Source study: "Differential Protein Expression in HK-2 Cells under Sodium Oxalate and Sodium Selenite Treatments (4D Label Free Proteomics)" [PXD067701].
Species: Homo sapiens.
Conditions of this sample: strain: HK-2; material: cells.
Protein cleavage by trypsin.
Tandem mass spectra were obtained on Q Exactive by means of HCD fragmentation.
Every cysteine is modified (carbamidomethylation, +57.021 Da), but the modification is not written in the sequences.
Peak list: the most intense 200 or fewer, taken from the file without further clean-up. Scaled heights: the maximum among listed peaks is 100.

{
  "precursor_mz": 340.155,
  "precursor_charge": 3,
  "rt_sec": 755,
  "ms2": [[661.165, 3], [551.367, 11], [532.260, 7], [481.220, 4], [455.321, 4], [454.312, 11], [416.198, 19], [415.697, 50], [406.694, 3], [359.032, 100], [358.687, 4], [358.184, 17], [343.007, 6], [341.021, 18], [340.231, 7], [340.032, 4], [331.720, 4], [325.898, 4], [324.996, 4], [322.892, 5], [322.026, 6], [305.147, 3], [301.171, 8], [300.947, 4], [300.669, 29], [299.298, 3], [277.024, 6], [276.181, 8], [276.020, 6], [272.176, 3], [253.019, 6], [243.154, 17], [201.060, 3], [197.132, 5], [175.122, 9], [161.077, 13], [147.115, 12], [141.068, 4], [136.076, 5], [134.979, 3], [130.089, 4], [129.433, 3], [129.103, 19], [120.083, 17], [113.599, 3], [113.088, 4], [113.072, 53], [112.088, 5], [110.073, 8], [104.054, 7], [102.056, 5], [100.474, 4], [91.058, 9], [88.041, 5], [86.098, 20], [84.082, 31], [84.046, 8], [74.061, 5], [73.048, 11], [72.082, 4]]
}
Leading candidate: GMDDDRGPR
Match confidence: confident
Modifications: none
Matched intensity: 29%
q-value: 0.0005
Neutral mass: 1017.443 Da
Order not shown by the fragments: R6-G7
Peak assignments:
| m/z | ion |
|---|---|
| 88.041 | immonium D |
| 104.054 | immonium M |
| 112.088 | immonium R-NH3 |
| 161.077 | a2 |
| 175.122 | y1 |
| 243.154 | y4++ |
| 272.176 | y2 |
| 300.669 | y5++ |
| 301.171 | y5++ M+1 |
| 358.184 | y6++ |
| 358.687 | y6++ M+1 |
| 406.694 | y7-H2O++ |
| 415.697 | y7++ |
| 416.198 | y7++ M+1 |
| 481.220 | y8++ |